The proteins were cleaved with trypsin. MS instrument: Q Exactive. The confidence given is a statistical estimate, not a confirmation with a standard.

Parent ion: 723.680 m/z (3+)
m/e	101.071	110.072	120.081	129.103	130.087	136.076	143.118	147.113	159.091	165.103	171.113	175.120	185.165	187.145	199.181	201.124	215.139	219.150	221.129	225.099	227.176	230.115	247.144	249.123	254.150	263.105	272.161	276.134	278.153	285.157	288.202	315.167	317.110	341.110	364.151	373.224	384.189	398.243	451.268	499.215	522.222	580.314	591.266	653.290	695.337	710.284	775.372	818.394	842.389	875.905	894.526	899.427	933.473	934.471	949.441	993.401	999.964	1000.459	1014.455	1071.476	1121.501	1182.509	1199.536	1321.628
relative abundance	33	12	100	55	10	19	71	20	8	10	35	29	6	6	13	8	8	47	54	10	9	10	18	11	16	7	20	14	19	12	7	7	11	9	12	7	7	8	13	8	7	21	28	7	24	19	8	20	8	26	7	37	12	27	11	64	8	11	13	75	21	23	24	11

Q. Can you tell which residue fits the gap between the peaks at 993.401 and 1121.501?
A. The distance between the peaks is 128.100, which fits the residue mass of lysine (K), 128.095.

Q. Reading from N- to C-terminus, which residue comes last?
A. Lysine (K)

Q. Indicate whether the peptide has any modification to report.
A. No modification to report.

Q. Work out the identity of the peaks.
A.
imm F	120.081
a2	143.118
y9	993.401
y1-H2O	129.103
b2	171.113
y17²⁺	875.905
y10	1121.501
y1	147.113
b3	272.161
y16²⁺	818.394
y2	278.153
y6	710.284
b3-H2O	254.150
internal TFD	364.151
internal DSGG	317.110
y19²⁺ isotope	1000.459
y12	1321.628
y18²⁺	949.441
y1-NH3	130.087
y19²⁺	999.964
y4	522.222
internal SGGI	315.167

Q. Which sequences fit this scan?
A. GLTFDSGGISIKPADGMDEMK (prob. 0.99)
Probably co-isolated: VFQGDGFDEYLR (2+, m/z 723.34): y1 175.120, b2 247.144, y2 288.202, y3 451.268, y4 580.314, y5 695.337, y7 899.427, y8 1014.455, y9 1071.476, y10 1199.536